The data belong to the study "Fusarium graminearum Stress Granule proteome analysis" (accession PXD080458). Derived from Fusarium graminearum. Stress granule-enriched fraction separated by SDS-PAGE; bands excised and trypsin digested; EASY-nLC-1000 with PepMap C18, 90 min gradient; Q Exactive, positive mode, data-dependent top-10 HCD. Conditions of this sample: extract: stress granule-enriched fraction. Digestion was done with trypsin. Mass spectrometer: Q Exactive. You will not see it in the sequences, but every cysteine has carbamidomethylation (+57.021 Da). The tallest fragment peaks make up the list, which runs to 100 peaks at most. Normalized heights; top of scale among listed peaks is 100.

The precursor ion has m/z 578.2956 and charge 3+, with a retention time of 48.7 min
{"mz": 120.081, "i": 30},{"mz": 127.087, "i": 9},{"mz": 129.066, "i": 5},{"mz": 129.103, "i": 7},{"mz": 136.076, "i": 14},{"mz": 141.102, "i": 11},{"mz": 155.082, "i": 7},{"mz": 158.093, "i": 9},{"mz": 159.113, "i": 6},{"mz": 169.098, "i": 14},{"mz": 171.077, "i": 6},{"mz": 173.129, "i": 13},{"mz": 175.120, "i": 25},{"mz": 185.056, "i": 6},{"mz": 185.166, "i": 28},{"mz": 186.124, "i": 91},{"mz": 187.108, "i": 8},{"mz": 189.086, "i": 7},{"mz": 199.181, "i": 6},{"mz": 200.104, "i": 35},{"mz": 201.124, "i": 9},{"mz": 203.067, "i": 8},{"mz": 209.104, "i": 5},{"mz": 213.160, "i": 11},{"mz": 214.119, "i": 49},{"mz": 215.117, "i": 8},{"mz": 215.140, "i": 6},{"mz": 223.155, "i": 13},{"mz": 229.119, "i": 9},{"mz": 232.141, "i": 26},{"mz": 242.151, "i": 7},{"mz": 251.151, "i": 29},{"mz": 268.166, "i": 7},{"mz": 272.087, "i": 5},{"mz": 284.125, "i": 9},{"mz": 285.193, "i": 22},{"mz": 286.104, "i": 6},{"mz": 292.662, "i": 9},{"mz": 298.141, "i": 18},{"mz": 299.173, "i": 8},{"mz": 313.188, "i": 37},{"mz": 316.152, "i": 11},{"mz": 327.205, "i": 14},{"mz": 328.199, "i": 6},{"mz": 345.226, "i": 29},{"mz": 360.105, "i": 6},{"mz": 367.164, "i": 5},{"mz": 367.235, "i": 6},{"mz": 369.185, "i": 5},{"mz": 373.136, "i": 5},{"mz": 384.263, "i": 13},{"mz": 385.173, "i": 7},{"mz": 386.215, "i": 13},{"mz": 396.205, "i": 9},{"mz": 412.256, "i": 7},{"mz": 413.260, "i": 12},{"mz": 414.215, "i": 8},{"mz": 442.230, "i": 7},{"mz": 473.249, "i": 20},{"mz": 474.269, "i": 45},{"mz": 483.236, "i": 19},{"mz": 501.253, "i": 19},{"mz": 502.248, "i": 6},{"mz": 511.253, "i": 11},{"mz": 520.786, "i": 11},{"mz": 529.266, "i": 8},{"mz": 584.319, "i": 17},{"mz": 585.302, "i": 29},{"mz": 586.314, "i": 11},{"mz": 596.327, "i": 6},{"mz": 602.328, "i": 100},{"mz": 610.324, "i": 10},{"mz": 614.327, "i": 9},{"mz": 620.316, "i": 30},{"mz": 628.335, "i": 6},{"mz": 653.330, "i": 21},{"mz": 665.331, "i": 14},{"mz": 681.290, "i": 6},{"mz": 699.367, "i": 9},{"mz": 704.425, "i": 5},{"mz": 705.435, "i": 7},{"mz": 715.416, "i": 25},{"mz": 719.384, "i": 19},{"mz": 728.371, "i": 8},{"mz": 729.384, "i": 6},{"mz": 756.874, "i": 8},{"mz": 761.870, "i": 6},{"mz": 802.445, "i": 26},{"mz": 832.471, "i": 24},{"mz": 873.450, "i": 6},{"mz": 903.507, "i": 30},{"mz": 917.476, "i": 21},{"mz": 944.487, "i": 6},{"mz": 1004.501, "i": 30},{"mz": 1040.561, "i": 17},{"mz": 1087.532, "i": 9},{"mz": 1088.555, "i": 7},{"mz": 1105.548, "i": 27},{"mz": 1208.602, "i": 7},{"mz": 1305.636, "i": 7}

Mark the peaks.
175.12 y1 +R, 232.14 y2 +G, 345.23 y3 +L, 474.27 y4 +E, 602.33 y5 +Q, 715.42 y6 +I, 802.45 y7 +S, 917.48 y8 +D, 1004.50 y9 +S, 1105.55 y10 +T, 214.12 b2 +NV, 327.21 b3 +I, 442.23 b4 +D, 529.27 b5 +S, 628.34 b6 +V, 729.38 b7 +T, 158.09 y1-NH3, 215.12 y2-NH3, 328.20 y3-NH3, 229.12 y4-NH3++, 584.32 y5-H2O, 585.30 y5-NH3, 292.66 y5-H2O++, 1087.53 y10-H2O, 511.25 b5-H2O, 610.32 b6-H2O, 186.12 a2, 159.11 int. SV-CO, 169.10 int. SV-H2O, 171.08 int. TS-H2O, 173.13 int. VT-CO, 185.06 int. DS-H2O, 185.17 int. VI-CO, 187.11 int. SV, 189.09 int. TS, 201.12 int. VT, 203.07 int. DS, 213.16 int. VI, 242.15 int. IQ, 298.14 int. IDS-H2O, 316.15 int. IDS

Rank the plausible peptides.
  NVIDSVTSDSIQELGR	0.99
Likely co-fragmented peptide: HLYSLNANDEIHALVFSPNR (4+, m/z 578.30): 251.15 b2, 386.22 y3, 414.22 b3, 473.25 y4, 620.32 y5, 719.38 y6, 728.37 b6, 832.47 y7, 903.51 y8, 1040.56 y9